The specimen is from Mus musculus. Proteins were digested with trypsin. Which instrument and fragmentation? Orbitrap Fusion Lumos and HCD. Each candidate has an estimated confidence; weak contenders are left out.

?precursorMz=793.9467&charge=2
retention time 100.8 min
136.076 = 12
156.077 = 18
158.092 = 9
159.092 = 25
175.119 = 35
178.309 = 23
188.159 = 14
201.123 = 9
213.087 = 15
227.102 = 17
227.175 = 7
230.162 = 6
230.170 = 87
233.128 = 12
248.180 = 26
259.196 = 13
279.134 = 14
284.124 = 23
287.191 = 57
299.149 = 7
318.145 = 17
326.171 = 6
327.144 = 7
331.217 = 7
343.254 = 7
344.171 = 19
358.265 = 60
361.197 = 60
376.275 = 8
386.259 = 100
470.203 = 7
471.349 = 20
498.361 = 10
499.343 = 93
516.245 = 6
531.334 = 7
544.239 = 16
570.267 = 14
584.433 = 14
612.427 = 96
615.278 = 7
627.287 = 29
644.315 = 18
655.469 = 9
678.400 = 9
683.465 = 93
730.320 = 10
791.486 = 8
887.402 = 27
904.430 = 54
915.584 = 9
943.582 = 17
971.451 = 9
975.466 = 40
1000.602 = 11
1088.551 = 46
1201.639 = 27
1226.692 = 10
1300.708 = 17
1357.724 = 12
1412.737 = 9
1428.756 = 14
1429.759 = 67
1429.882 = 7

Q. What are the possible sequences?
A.
- [+229.1629]-GVILAPYGPEWR, 99%

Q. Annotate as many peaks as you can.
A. 136.076 is immonium Y; 158.092 is y1-NH3+; 159.092 is immonium W; 175.119 is y1+; 227.102 is int. PE; 227.175 is int. IL; 230.170 is cleaved tag; 259.196 is a1+; 284.124 is int. GPE; 287.191 is b1+; 318.145 is int. PYG; 344.171 is y2-NH3+; 358.265 is a2+; 361.197 is y2+; 386.259 is b2+; 470.203 is int. GPEW; 471.349 is a3+; 499.343 is b3+; 544.239 is int. PYGPE; 570.267 is y4-NH3+; 584.433 is a4+; 612.427 is b4+; 627.287 is y5-NH3+; 644.315 is y5+; 655.469 is a5+; 683.465 is b5+; 730.320 is int. PYGPEW; 887.402 is y7-NH3+; 904.430 is y7+; 915.584 is a7+; 943.582 is b7+; 975.466 is y8+; 1000.602 is b8+; 1088.551 is y9+; 1201.639 is y10+; 1226.692 is b10+; 1300.708 is y11+

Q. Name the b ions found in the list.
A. b1, b2, b3, b4, b5, b7, b8 and b10.

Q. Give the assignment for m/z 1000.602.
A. The m/z 1000.602 peak is b8+, meaning the first 8 residues (GVILAPYG), charge 1+.

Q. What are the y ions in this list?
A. y1, y2, y5, y7, y8, y9, y10 and y11.